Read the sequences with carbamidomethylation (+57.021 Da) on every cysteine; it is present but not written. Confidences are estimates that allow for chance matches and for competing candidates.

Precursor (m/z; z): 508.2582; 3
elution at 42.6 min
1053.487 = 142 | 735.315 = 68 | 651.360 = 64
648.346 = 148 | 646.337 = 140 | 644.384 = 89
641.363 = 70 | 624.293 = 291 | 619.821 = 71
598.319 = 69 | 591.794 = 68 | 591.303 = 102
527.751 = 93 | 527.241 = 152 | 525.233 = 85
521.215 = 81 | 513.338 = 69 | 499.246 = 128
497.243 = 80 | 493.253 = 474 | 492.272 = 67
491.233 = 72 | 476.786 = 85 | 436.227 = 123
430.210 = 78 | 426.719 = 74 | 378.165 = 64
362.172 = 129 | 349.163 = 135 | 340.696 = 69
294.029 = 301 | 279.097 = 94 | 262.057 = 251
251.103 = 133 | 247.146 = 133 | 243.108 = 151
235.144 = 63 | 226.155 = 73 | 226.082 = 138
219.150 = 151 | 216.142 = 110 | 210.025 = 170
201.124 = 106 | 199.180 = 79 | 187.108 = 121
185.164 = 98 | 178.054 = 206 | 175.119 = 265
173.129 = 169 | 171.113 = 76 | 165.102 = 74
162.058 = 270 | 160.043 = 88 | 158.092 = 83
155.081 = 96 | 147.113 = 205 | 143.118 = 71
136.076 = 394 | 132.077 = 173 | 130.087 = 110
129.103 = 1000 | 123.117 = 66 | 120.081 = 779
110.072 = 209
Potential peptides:
1. NQVKPGFQMGGGFR | 99%
Mods: none; Chemical formula: C67H103N21O18S; Calculated monoisotopic mass: 1521.7511 Da; Error: +1.1 ppm; Backbone bonds with an ion: 7 of 13; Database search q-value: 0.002; Precursor neutral mass: 1521.753 Da
Fragment ions: 120.081 [Imm-F] | 493.253 [y5] | 624.293 [y6] | 175.119 [y1] | 527.241 [y10(2+)] | 243.108 [b2] | 1053.487 [y10] | 226.082 [b2-17] | 436.227 [y4] | 591.303 [y11(2+)] | 158.092 [y1-17] | 430.210 [internal PGFQ] | 735.315 [y7-17]

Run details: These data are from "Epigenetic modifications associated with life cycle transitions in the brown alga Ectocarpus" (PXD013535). The sample was obtained from Ectocarpus siliculosus. The study surveys histone post-translational modifications in the brown alga Ectocarpus by mass spectrometry of gel-purified histones. It combines this census with ChIP-seq and RNA-seq of sporophyte and gametophyte generations to relate histone marks to generation-biased gene expression. The deposited runs are identification runs. Experimental condition: strain: Ec32; material: histones from isolated nuclei; extract: acid-extracted histones, SDS-PAGE gel band, protease digest. Digestion was done with trypsin. MS/MS on Q Exactive HF-X, fragmentation by HCD.